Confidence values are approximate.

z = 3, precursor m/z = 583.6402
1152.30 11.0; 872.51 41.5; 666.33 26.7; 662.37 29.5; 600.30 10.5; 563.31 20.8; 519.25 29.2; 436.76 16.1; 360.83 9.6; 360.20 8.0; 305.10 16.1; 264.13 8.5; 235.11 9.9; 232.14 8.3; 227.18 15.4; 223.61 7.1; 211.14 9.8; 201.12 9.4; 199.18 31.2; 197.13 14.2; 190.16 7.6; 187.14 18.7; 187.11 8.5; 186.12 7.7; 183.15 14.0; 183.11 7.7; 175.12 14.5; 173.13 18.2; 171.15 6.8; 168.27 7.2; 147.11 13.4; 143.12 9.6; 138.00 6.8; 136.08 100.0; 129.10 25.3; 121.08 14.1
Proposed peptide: SGGLGDLNYPLVSDITK 85%
Formula: C77H125N19O27
Precursor error: -0.3 ppm
Intensity explained: 42%
Bond coverage: 5 of 16
Measured neutral mass: 1747.899 Da
What each peak is:
129.10	y1-18
136.08	immonium Y
147.11	y1
436.76	y8(2+)
563.31	y5
600.30	b7
662.37	y6
872.51	y8

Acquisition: The origin of the sample is Arabidopsis thaliana. Protease: trypsin. Recorded on Q Exactive. Charge deconvolution was applied to those fragments whose charge was readable.